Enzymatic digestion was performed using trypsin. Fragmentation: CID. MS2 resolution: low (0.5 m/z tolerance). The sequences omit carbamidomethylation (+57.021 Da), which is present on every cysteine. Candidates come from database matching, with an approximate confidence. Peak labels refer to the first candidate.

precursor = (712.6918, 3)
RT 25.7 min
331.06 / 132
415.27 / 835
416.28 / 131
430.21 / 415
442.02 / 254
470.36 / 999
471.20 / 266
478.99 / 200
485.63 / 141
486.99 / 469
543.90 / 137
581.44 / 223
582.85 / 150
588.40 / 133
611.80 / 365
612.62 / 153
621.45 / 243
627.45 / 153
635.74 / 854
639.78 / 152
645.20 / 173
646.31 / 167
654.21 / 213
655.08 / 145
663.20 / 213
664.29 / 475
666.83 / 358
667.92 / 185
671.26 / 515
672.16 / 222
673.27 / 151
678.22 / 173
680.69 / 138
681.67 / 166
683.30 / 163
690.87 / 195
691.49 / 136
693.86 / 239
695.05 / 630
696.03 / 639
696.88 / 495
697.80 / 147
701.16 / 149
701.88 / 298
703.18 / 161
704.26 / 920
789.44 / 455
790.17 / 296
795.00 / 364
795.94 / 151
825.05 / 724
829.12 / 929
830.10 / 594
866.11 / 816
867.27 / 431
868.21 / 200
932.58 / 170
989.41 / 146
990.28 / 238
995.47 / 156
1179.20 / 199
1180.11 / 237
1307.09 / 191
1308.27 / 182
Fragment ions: 430.21 = y4, 645.20 = y6 +SK, 829.12 = y8 +PS, 415.27 = y8^2, 478.99 = y9^2 +Q, 543.90 = y10^2 +E, 635.74 = y12^2 +PS, 671.26 = y13^2 +A, 825.05 = y16^2 +AHV, 989.41 = y19^2 +DDV, 696.03 = b7, 795.00 = b8 +V, 866.11 = b9 +A, 1179.20 = b12 +PSE, 654.21 = b13^2 +Q, 995.47 = b20^2, 789.44 = y15^2 or b16^2, 795.94 = b8 isotope, 830.10 = y8 isotope, 867.27 = b9 isotope
Best candidate: SADDVAHVAPSEQPSSKPSVK, probability 99%
Modifications: none | Chemical formula: C90H146N26O34 | Theoretical neutral mass: 2135.0495 Da | Bond coverage: 11 of 20 | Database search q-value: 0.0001 | Measured neutral mass: 2135.054 Da